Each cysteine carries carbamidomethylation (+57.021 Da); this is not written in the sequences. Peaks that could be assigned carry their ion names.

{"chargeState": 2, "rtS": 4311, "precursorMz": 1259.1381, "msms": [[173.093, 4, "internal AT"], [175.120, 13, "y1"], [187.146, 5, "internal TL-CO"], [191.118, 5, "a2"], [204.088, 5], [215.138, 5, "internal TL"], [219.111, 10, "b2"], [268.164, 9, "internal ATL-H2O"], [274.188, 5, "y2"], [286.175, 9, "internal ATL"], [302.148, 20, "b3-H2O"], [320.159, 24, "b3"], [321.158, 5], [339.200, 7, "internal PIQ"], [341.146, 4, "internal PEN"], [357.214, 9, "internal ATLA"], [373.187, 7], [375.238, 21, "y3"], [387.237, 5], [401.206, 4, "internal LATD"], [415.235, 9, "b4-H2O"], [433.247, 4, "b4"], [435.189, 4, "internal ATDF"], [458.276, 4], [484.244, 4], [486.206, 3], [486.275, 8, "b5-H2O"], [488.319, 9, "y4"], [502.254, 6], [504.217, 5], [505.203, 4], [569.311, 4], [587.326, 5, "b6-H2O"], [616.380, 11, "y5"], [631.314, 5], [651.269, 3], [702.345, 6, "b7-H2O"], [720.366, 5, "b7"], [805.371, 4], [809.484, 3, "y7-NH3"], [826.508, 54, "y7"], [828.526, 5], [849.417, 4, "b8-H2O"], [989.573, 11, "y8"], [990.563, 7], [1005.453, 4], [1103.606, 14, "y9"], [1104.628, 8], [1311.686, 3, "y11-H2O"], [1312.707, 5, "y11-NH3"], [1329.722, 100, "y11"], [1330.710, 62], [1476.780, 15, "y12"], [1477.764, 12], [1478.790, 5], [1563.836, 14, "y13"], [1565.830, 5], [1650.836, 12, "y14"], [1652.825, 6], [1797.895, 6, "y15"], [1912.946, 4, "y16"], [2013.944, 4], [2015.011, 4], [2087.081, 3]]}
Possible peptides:
* FATLATDFSSFPENYPIQITVR 99%
Mods: none
Calculated mass: 2516.2587 Da
Mass error: +1.2 ppm
Bond coverage: 17 of 21
Protein: Fibronectin type III domain-containing protein 8 (FNDC8, Q8TC99)
Protein's organism: Homo sapiens
Precursor neutral mass: 2516.262 Da

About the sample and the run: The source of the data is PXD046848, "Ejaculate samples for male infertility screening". organism=Homo sapiens. The sample: material: spermatozoa; clinical group: healthy normozoospermic fertile. Digestion enzyme: trypsin. The data come from Q Exactive HF.